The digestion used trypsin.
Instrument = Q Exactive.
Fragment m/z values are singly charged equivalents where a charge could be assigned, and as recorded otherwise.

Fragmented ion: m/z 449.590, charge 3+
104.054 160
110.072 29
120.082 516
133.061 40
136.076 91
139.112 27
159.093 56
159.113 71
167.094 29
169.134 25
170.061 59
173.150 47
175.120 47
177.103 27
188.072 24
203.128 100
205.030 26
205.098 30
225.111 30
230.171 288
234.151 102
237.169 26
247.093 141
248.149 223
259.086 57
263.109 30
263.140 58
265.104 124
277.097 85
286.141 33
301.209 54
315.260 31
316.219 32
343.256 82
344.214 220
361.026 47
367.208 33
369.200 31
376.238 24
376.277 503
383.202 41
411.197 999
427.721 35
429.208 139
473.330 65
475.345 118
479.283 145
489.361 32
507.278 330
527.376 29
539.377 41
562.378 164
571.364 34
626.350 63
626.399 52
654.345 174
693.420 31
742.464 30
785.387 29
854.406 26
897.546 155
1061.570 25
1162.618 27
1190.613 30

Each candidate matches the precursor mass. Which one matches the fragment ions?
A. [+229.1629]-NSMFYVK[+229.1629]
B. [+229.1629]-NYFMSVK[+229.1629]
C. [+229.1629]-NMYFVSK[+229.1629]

Answer: B

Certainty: 99%
Fragment annotation: 120.082 = immonium F; 376.277 = y1; 507.278 = b2; 230.171 = intact tag; 344.214 = b1; 654.345 = b3; 562.378 = y3; 104.054 = immonium M; 479.283 = a2; 475.345 = y2; 136.076 = immonium Y; 626.350 = a3; 316.219 = a1; 693.420 = y4; 785.387 = b4; 854.406 = b5-H2O